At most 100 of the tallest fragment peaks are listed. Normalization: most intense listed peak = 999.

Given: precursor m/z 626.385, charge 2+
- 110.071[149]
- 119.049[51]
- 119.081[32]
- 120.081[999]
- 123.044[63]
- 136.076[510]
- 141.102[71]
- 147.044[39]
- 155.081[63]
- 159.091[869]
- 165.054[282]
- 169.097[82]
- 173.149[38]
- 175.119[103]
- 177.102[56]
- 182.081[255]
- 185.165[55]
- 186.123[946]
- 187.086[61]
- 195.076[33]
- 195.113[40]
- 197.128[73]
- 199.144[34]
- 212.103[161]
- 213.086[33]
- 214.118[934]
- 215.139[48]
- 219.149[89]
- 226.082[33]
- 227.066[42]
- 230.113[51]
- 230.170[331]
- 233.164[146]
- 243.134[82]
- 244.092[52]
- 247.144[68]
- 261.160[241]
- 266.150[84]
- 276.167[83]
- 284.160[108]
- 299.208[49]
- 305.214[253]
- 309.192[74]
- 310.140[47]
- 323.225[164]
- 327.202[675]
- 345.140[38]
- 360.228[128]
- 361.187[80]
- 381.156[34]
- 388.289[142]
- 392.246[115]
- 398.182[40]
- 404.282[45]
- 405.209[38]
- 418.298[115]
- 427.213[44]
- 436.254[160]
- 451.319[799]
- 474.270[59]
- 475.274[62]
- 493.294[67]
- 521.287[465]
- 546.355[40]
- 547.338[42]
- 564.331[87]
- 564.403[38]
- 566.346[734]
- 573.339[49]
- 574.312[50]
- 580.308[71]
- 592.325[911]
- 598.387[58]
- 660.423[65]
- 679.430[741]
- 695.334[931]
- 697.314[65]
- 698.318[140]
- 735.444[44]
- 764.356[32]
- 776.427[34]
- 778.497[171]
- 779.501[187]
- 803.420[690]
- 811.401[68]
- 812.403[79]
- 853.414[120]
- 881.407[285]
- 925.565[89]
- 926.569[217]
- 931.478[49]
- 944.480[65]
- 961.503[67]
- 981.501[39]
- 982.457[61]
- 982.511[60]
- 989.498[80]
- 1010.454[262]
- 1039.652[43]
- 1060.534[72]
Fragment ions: 120.081 is imm(F); 186.123 is a2+; 214.118 is b2+; 451.319 is y1+; 679.430 is y3+; 566.346 is y2+; 327.202 is b3+; 305.214 is cleaved tag; 778.497 is y4+; 360.228 is internal VIF; 925.565 is y5+; 309.192 is b3-H2O+; 474.270 is b4+; 573.339 is b5+; 299.208 is a3+
Ranked matches:
1. NVIFVIDK(tmtpro) | 99%
Mods: a TMTpro tag on K8 | Molecular formula: C53[13C]7H99N11[15N]2O15 | Monoisotopic mass: 1250.7559 Da | Cleavages seen: 6 of 7 | Residues the ladder does not order: N1-V2

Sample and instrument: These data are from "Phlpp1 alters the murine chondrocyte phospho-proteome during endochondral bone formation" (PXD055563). This sample is of Mus musculus origin. Protease used: trypsin. Instrument of acquisition: Orbitrap Fusion Lumos.